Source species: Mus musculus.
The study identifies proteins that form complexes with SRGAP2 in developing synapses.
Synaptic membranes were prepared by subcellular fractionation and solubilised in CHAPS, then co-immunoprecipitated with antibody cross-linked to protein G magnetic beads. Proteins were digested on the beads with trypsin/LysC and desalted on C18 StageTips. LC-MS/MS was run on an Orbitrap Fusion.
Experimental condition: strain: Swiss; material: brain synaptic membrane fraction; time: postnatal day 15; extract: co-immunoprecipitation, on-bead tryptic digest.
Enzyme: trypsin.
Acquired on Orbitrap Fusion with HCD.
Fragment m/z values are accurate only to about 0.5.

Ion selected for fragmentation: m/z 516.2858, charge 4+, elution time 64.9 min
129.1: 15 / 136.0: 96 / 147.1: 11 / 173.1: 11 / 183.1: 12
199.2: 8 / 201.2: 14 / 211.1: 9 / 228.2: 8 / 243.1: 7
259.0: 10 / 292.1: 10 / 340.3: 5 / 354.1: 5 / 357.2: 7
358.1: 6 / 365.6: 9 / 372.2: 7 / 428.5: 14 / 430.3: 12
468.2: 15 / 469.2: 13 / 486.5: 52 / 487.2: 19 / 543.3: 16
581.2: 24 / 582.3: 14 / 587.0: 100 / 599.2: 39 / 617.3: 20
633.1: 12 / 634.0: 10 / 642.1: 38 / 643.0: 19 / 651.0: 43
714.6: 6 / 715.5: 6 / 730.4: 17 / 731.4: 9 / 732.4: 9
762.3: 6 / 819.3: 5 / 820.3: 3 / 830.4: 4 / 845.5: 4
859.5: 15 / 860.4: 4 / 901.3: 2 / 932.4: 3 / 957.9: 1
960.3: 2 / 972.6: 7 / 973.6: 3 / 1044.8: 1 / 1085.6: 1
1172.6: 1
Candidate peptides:
1. QVEELYQSLLELGEKRK | 0.99
Modifications: none; Formula: C91H152N24O30; Monoisotopic mass: 2061.1106 Da; Precursor error: +1.7 ppm; Intensity explained: 67%; Cleavages seen: 11 of 16; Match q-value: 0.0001; Species: Mus musculus; Neutral mass: 2061.114 Da; Order taken from the database: Q1-V2, E4-L5, G13-R16
Peaks accounted for:
- y10++, 587.0
- imm(Y), 136.0
- y8++, 486.5
- y11++, 651.0
- b5, 599.2
- b5-H2O, 581.2
- y5, 617.3
- y6, 730.4
- y9++ or y4-NH3, 543.3
- y1-H2O, 129.1
- y7, 859.5
- b4-H2O, 468.2
- y7++, 430.3
- y1, 147.1
- y6++, 365.6
- y12++, 732.4
- b2-NH3, 211.1
- y6 13C, 731.4
- b2, 228.2
- b3, 357.2
- y8, 972.6
- b6, 762.3
- b3-NH3, 340.3
- y7 13C, 860.4
- y8 13C, 973.6
- y9, 1085.6
- y10, 1172.6